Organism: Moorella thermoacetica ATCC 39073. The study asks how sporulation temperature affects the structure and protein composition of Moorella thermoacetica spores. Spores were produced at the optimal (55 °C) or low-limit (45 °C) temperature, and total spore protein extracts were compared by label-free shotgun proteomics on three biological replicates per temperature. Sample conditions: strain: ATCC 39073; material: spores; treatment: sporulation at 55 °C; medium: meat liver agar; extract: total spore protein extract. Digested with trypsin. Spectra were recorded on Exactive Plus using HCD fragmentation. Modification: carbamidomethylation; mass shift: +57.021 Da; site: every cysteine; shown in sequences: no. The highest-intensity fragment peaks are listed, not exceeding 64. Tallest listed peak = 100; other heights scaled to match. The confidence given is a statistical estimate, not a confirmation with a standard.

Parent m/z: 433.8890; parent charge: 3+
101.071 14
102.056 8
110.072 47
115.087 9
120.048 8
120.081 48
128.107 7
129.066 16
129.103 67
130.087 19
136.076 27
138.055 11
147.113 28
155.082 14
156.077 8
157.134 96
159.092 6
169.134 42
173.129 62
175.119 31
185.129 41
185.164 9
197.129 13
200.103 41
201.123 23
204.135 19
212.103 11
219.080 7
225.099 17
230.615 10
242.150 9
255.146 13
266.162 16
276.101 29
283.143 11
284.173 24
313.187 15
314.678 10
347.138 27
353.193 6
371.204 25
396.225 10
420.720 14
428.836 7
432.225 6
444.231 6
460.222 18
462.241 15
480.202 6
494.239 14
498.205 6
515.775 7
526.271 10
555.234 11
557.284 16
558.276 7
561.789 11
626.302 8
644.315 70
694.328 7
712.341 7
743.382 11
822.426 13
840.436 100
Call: LAGAM[Oxidation]PVSWSHK
How sure: 99%
Mods: oxidation on M5
Formula: C58H90N16O16S
Error: +0.8 ppm
Share of listed intensity explained: 67%
Marked peaks:
  840.436 y7
  157.134 a2
  644.315 y5
  129.103 y1-18
  110.072 imm. H
  169.134 int. PV-28
  185.129 b2
  200.103 int. AGA
  276.101 int. GAM[Oxidation]
  147.113 y1
  347.138 int. AGAM[Oxidation]
  371.204 y3
  284.173 y2
  130.087 y1-17
  460.222 b5
  225.099 int. SH
  129.066 int. AG
  266.162 y2-18
  313.187 b4
  462.241 y8-64(2+)
  101.071 int. AG-28
  420.720 y7(2+)
  494.239 y8(2+)
  822.426 y7-18
  197.129 int. PV
  743.382 b8
  396.225 b5-64
  242.150 b3
  626.302 y5-18
  219.080 int. AM[Oxidation]
  694.328 int. PVSWSH
  432.225 a5
  159.092 imm. W
  353.193 y3-18